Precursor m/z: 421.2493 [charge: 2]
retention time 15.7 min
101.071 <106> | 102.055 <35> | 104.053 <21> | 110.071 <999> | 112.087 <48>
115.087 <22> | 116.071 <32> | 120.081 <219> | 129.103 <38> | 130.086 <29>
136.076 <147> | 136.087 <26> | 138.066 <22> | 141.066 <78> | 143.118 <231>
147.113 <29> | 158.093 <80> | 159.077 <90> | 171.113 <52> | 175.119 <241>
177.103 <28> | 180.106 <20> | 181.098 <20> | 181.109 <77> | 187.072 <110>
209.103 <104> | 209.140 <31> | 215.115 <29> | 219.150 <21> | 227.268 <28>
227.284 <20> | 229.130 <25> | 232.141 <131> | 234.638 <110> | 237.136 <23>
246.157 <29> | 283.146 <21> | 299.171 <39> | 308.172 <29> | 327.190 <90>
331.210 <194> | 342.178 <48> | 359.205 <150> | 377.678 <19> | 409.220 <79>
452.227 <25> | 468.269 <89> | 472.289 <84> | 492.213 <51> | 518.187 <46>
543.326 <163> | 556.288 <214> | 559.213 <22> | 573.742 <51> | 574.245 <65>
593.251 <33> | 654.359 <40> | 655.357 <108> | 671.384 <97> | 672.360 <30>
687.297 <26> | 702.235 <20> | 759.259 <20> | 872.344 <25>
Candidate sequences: {"GLQALPSR": 0.99}
Formula: C36H64N12O11 | Precursor error: +2.7 ppm | Bonds covered: 5 of 7 | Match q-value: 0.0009 | Precursor neutral mass: 840.484 Da | Order not fixed by the main ion series: G1-L2, P6-S7
What each peak is:
immonium Q 101.071
immonium R-NH3 112.087
a2 143.118
y1-NH3 158.093
b2 171.113
y1 175.119
b3 299.171
y6-H2O++ 327.190
y3-NH3 342.178
y3 359.205
y4 472.289
y5 543.326
y6-NH3 654.359
y6 671.384

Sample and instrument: Proteolytic enzyme: trypsin. Precursor fragmentation: HCD.